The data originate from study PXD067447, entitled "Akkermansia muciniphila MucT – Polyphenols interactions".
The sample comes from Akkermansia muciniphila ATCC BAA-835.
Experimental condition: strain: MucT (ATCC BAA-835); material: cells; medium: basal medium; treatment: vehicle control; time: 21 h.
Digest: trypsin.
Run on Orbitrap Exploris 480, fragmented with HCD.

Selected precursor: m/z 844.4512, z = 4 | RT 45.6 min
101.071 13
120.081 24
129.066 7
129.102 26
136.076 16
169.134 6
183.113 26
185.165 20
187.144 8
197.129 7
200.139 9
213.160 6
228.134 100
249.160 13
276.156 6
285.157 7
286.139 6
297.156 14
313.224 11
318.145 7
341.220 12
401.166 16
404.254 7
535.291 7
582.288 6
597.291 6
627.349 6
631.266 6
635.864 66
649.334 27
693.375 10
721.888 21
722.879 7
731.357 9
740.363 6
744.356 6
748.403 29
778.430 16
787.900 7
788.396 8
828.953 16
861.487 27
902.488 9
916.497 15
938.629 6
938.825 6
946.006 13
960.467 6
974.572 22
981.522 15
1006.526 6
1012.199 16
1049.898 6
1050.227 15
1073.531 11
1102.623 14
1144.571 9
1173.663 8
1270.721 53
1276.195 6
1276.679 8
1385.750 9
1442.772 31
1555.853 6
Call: GAVIGDDPVFSKNIASFTIGDPAQLLVNMKEK, 0.99
Chemical formula: C151H244N38O47S; Mass error: +4.9 ppm; Share of listed intensity explained: 78%; Backbone bonds with an ion: 22 of 31; Protein match: Uncharacterized protein (Amuc_1569, B2ULK3); Order not fixed by the main ion series: G1-A2, G5-D7, P8-V9, F10-I14, E31-K32
Fragment matches: y2 at 276.156 | y3 at 404.254 | y4 at 535.291 | y5 at 649.334 | y6 at 748.403 | y7 at 861.487 | y8 at 974.572 | y9 at 1102.623 | y10 at 1173.663 | y11 at 1270.721 | y11++ at 635.864 | y12 at 1385.750 | y12++ at 693.375 | y13 at 1442.772 | y13++ at 721.888 | y14 at 1555.853 | y14++ at 778.430 | y15++ at 828.953 | y16++ at 902.488 | y17++ at 946.006 | y18++ at 981.522 | y23++ at 1276.195 | y25+++ at 916.497 | y28+++ at 1012.199 | b2 at 129.066 | b3 at 228.134 | b4 at 341.220 | y1-H2O at 129.102 | y11-NH3++ at 627.349 | a2 at 101.071 | a3 at 200.139 | a4 at 313.224 | internal PV-CO at 169.134 | internal VI-CO at 185.165 | internal PV at 197.129 | internal VI at 213.160 | internal IGD at 286.139 | internal PAQ at 297.156 | internal IGDD at 401.166 | immonium F at 120.081